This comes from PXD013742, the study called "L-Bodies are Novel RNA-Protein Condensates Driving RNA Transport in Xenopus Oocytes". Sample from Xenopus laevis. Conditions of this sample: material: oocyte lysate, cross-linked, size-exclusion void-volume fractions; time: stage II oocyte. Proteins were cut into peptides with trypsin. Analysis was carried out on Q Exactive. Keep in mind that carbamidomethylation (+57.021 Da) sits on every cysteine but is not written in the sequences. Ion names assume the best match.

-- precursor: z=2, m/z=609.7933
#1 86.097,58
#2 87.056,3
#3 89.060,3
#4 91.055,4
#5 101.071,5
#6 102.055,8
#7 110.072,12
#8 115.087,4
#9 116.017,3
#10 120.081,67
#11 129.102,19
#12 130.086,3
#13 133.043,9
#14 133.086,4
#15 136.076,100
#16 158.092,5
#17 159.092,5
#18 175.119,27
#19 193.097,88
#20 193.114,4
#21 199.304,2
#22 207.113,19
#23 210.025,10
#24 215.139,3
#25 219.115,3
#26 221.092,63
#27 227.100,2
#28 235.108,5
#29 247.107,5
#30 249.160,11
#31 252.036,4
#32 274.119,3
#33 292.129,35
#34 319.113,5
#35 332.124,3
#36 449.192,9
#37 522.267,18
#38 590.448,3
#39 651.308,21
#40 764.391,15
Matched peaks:
m/z 175.119: y1 +R
m/z 522.267: y4 +FAE
m/z 651.308: y5 +E
m/z 764.391: y6 +I
m/z 221.092: b2 +GY
m/z 292.129: b3 +A
m/z 158.092: y1-NH3
m/z 274.119: b3-H2O
m/z 193.097: a2
m/z 207.113: int YA-CO
m/z 219.115: int FA
m/z 235.108: int YA
m/z 86.097: L/I immonium
m/z 102.055: E immonium
m/z 120.081: F immonium
m/z 136.076: Y immonium
Peptide matches: {"GYAYIEFAER": "99%"}
Modified residues: none
Molecular formula: C57H79N13O17
Mass error: +0.3 ppm
Cleavages seen: 6 of 9
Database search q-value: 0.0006
Neutral mass: 1217.572 Da
Residues the ladder does not order: G1-Y2, F7-E9